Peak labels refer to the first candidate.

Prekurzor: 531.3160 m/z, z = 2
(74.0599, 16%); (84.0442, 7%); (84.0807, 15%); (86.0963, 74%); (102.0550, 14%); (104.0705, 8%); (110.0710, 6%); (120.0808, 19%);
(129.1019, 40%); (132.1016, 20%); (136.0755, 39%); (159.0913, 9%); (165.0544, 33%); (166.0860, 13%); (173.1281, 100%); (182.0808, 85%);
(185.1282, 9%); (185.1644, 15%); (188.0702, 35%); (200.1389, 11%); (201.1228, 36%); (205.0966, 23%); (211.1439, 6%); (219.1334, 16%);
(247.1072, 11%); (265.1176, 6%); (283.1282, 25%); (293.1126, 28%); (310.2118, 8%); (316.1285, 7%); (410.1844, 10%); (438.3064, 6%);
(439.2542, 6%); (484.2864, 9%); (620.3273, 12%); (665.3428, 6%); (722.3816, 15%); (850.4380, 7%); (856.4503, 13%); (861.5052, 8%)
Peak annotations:
74.0599,a1
84.0442,Imm-E-H2O
84.0807,Imm-K-NH3
86.0963,Imm-L/I
102.0550,Imm-E
136.0755,Imm-Y
173.1281,a2
182.0808,y1
201.1228,b2
211.1439,int(PL)
293.1126,y2-H2O
310.2118,int(PLV)
438.3064,int(VIKP)
439.2542,int(PLVE)
620.3273,y5
861.5052,y7
Interpretation: TVIKPLVEY
Posterior probability: 0.99
Modifications: none | Formula: C51H84N10O14 | Precursor mass error: +0.6 ppm | Observed mass: 1060.617 Da

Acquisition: Species in the dataset: Homo sapiens and Human immunodeficiency virus 1. The study examines how HLA-C*12:02-restricted CD8+ T cells select an HIV-1 Pol escape mutant (PolV472A) and how KIR2DL2+ NK cells recognise cells infected with it. HLA class I immunopeptidomes were profiled from CD4.221-C*12:02 cells infected with wild-type NL4-3 or the PolV472A mutant virus, each sample split into odd and even HPLC fraction pools. Sample conditions: strain: CD4.221-C*12:02; material: B lymphoblastoid cells; treatment: HIV-1 NL4-3 infection; genotype: virus wild type; time: 3 days post infection; extract: HLA class I peptides (W6/32 immunoprecipitation); fraction: odd fraction pool. Digestion: none; peptides measured without protease treatment. MS instrument: Q Exactive HF.